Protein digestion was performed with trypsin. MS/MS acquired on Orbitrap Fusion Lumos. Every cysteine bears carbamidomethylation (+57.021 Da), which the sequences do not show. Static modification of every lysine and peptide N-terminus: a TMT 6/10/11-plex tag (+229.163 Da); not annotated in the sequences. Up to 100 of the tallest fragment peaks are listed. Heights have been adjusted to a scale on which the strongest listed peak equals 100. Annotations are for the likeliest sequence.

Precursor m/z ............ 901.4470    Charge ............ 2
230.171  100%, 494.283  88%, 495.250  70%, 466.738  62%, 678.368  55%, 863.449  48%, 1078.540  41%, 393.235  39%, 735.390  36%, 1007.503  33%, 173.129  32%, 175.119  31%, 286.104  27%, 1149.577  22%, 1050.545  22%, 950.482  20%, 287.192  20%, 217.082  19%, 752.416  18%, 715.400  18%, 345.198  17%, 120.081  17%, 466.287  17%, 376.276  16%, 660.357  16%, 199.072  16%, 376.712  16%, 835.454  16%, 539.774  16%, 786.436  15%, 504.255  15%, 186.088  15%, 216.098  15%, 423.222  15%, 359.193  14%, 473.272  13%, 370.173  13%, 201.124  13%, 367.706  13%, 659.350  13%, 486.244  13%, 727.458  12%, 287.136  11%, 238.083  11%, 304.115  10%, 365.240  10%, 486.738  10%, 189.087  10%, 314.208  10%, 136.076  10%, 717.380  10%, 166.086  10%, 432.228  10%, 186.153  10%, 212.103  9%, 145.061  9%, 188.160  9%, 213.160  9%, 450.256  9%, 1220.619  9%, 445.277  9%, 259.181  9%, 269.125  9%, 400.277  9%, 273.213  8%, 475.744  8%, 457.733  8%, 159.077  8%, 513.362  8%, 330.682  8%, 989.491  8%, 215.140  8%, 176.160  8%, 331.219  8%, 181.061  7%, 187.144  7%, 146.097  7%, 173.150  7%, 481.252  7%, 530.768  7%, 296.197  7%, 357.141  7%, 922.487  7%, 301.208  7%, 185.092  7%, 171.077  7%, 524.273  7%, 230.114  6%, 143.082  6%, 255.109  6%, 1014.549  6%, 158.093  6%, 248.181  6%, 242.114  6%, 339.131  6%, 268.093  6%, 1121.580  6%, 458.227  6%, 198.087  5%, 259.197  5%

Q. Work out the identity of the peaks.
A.
| m/z | ion |
|---|---|
| 120.081 | imm F |
| 136.076 | imm Y |
| 166.086 | y1+ |
| 198.087 | int SGA-H2O |
| 212.103 | int AAS-H2O |
| 216.098 | int SGA |
| 230.114 | int AAS |
| 230.171 | whole tag |
| 242.114 | int PSG |
| 286.104 | int SES-H2O |
| 287.136 | int SGAA |
| 304.115 | int SES |
| 365.240 | a1+ |
| 370.173 | int PSGQ |
| 393.235 | b1+ |
| 466.287 | a2+ |
| 494.283 | b2+ |
| 495.250 | y4+ |
| 660.357 | b4-H2O+ |
| 678.368 | b4+ |
| 717.380 | b5-H2O+ |
| 735.390 | b5+ |
| 835.454 | a6+ |
| 863.449 | b6+ |
| 922.487 | a7+ |
| 950.482 | b7+ |
| 989.491 | b8-H2O+ |
| 1007.503 | b8+ |
| 1050.545 | a9+ |
| 1078.540 | b9+ |
| 1121.580 | a10+ |
| 1149.577 | b10+ |
| 1220.619 | b11+ |

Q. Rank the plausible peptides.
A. YTPSGQSGAAASESLF, probability 0.99